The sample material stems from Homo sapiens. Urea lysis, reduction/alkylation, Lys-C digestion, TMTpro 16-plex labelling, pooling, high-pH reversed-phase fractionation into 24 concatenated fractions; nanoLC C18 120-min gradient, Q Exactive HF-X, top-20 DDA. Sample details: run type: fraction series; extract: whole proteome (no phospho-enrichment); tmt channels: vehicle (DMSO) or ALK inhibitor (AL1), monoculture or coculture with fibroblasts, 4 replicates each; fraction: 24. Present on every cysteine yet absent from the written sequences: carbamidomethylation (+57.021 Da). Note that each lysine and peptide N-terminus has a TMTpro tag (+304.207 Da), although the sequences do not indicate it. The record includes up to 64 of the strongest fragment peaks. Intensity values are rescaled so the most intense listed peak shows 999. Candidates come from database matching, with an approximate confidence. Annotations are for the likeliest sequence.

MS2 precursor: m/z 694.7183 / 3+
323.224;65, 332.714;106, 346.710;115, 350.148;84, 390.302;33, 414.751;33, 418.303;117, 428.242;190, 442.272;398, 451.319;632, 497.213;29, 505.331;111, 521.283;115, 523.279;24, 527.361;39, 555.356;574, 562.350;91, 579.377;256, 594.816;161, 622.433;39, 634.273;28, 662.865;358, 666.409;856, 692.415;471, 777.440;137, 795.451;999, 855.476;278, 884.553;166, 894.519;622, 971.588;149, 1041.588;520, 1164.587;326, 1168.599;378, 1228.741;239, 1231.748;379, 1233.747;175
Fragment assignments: {"346.710": "b3++", "350.148": "int. YW", "428.242": "b4++", "442.272": "b1", "451.319": "y1", "497.213": "int. YWF", "521.283": "b5++", "527.361": "a2", "555.356": "b2", "562.350": "y2-NH3", "579.377": "y2", "594.816": "b6++", "634.273": "int. HYWF", "666.409": "y3", "692.415": "b3", "777.440": "y4-H2O", "795.451": "y4", "855.476": "b4", "894.519": "y5", "1041.588": "y6"}
Rank 1: HLHYWFVESQK, probability 99%
Elemental formula: C87[13C]14H146N20[15N]4O23
Theoretical neutral mass: 2081.1344 Da
Matched intensity: 71%
Bond coverage: 10 of 10
Protein: Lysosomal protective protein (CTSA, P10619)
Position in protein: 61-71
Protein's organism: Homo sapiens
Residues the ladder does not order: none